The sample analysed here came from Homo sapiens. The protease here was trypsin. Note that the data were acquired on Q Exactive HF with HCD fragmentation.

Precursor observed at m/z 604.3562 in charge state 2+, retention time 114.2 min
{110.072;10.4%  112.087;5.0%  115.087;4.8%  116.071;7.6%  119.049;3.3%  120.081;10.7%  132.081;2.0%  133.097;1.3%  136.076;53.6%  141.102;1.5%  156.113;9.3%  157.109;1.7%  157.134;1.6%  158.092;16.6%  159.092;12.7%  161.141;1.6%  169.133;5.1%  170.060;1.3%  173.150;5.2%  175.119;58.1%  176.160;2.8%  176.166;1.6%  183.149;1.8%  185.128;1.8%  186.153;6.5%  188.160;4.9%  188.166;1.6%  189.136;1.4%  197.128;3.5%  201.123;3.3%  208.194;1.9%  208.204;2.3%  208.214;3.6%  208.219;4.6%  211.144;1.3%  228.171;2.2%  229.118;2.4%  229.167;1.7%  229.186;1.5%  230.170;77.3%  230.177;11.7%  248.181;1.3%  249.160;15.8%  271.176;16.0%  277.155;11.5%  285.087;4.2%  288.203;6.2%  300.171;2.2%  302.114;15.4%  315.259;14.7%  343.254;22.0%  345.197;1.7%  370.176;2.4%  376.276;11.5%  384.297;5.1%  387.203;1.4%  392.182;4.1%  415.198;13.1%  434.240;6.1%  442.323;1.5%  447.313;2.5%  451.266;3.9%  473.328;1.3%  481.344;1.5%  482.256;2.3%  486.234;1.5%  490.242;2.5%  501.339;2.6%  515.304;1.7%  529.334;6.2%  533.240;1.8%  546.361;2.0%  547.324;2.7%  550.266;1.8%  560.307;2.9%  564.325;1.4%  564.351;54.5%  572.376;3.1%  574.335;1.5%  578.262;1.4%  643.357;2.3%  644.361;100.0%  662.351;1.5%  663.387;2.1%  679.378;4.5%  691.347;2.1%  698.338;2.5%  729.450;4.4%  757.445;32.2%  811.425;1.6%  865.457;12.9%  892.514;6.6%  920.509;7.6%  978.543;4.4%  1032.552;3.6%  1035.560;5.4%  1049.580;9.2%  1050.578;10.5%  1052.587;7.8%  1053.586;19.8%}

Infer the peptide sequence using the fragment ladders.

The precursor ion at m/z 604.3562 carries charge 2+, so its neutral mass is 1206.698 Da.

Here is the y series, read from the C-terminus and starting from water plus a proton (19.018):
y1 175.119: +156.101 = R
y2 288.203: +113.084 = L/I
y3 451.266: +163.063 = Y
y4 564.351: +113.085 = L/I
y5 679.378: +115.027 = D
y6 865.457: +186.079 = W
Mass difference, last y ion to MH+: 342.25 = L/I with the terminal +229.16

Starting from a proton (1.007), the b series reads from the N-terminus:
b1 343.254: +342.247 = L/I with the terminal +229.16
b2 529.334: +186.080 = W
b3 644.361: +115.027 = D
b4 757.445: +113.084 = L/I
b5 920.509: +163.064 = Y
The whole peptide (MH+ - H2O) lies 269.19 above the last b ion, matching a gap, perhaps L/I + R

Assigned peptide [+229.1629]-LWDLYLR, theoretical mass 1206.696 Da. The mass differences alone cannot distinguish L from I.

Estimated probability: 0.99
Ions assigned: y1 = 175.119; y2 = 288.203; y3 = 451.266; y4 = 564.351; y5 = 679.378; y6 = 865.457; b1 = 343.254; b2 = 529.334; b3 = 644.361; b4 = 757.445; b5 = 920.509; y1-18 = 157.109; y1-17 = 158.092; y2-17 = 271.176; y3-17 = 434.240; y4-17 = 547.324; y5-17 = 662.351; a1 = 315.259; a2 = 501.339; a4 = 729.450; a5 = 892.514; internal-DL-28 = 201.123; internal-DL = 229.118; internal-LY-28 = 249.160; internal-LY = 277.155; internal-WD = 302.114; internal-DLY = 392.182; internal-WDL = 415.198; internal-WDLY = 578.262; imm(R-17) = 112.087; imm(Y) = 136.076; imm(W) = 159.092; whole tag = 230.170